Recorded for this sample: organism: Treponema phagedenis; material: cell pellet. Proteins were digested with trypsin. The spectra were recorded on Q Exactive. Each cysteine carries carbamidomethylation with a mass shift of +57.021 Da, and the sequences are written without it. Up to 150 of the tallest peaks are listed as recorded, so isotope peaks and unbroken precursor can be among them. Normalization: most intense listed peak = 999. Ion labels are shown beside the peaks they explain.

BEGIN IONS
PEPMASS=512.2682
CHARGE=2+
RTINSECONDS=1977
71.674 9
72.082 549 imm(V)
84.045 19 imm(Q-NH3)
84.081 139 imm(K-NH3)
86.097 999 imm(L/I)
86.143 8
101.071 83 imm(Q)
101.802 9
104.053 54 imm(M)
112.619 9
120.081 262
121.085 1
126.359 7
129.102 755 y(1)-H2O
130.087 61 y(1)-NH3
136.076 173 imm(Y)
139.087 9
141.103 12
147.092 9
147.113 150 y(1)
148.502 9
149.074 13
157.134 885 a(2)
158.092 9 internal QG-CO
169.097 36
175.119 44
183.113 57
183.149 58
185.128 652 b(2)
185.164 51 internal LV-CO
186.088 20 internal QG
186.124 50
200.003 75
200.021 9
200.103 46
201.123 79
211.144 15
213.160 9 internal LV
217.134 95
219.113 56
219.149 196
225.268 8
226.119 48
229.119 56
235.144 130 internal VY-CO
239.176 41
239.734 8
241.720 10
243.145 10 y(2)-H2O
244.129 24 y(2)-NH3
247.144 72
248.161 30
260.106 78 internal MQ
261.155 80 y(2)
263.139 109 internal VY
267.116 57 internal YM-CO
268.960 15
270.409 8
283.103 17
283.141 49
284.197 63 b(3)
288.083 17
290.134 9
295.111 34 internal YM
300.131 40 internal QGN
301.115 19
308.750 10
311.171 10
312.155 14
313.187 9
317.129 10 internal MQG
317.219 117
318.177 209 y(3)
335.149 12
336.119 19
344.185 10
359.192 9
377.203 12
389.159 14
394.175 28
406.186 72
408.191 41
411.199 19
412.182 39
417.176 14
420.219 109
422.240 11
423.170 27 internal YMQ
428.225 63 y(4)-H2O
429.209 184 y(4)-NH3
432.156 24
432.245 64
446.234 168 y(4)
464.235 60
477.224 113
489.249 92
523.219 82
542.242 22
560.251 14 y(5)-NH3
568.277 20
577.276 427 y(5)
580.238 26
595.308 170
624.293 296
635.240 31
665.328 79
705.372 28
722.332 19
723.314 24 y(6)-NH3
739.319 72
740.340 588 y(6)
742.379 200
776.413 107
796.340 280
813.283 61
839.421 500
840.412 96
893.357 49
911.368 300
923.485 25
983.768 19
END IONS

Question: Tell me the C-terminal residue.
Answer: K, that is, lysine.

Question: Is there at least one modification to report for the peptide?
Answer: None.

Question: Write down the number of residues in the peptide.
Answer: It has 9 residues.

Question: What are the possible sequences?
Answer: ALVYMQGNK 99%
Likely interfering peptide: IDGDFAACR (2+), giving y(1) 175.12, b(2) 229.12, y(2) 335.15, y(3) 406.19, y(4) 477.22, y(5) 624.29, y(6) 739.32, y(7) 796.34, y(8) 911.37